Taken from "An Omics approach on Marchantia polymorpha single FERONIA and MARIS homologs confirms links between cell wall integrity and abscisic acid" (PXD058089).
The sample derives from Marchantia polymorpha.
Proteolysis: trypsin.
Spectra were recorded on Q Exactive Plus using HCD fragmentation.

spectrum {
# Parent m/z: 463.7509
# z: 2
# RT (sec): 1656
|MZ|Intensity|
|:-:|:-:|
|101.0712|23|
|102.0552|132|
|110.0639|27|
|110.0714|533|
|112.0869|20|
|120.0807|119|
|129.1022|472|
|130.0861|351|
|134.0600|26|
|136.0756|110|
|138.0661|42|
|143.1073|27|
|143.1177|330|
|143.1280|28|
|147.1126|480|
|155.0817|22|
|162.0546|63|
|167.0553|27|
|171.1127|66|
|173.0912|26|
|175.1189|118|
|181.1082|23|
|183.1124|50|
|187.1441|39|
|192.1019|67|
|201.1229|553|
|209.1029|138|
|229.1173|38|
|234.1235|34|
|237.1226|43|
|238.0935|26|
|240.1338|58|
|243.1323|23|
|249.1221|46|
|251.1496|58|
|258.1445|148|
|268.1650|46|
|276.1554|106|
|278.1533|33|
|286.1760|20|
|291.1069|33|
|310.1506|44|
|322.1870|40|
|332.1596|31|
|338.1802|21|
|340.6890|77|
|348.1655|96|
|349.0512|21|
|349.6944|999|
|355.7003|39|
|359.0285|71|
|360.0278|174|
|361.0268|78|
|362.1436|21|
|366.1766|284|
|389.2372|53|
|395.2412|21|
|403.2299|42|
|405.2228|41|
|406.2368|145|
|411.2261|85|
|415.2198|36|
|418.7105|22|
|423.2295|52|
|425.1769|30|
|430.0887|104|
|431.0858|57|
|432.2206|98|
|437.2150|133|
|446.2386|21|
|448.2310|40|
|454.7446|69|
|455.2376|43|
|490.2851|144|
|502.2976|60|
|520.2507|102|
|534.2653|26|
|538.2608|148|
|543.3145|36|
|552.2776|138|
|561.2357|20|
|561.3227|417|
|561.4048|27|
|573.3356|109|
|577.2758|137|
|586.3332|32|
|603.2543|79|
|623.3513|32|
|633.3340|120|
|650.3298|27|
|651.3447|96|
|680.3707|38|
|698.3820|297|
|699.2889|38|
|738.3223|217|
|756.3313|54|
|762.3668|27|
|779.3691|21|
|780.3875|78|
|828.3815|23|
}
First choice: DLHATLEK (99%)
PTMs: none | Chemical formula: C40H67N11O14 | Theoretical neutral mass: 925.4869 Da | Precursor error: +0.4 ppm | Share of listed intensity explained: 65% | Backbone bonds with an ion: 7 of 7 | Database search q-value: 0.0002 | Organism: Marchantia polymorpha | Residues whose order the peaks leave open: none
Fragment ions: 102.0552 is imm E, 110.0714 is imm H, 129.1022 is y1-H2O, 130.0861 is y1-NH3, 147.1126 is y1, 155.0817 is int. AT-H2O, 173.0912 is int. AT, 181.1082 is int. HA-CO, 201.1229 is a2, 209.1029 is int. HA, 229.1173 is b2, 243.1323 is int. LE, 251.1496 is int. LH, 258.1445 is y2-H2O, 268.1650 is int. ATL-H2O, 276.1554 is y2, 286.1760 is int. ATL, 310.1506 is int. HAT, 322.1870 is int. LHA, 338.1802 is a3, 340.6890 is y6-H2O^2, 348.1655 is b3-H2O, 349.6944 is y6^2, 366.1766 is b3, 389.2372 is y3, 406.2368 is y7^2, 415.2198 is int. ATLE, 437.2150 is b4, 454.7446 is prec-H2O^2, 455.2376 is prec-NH3^2, 490.2851 is y4, 520.2507 is b5-H2O, 538.2608 is b5, 543.3145 is y5-H2O, 561.3227 is y5, 623.3513 is a6, 633.3340 is b6-H2O, 651.3447 is b6, 680.3707 is y6-H2O, 698.3820 is y6, 780.3875 is b7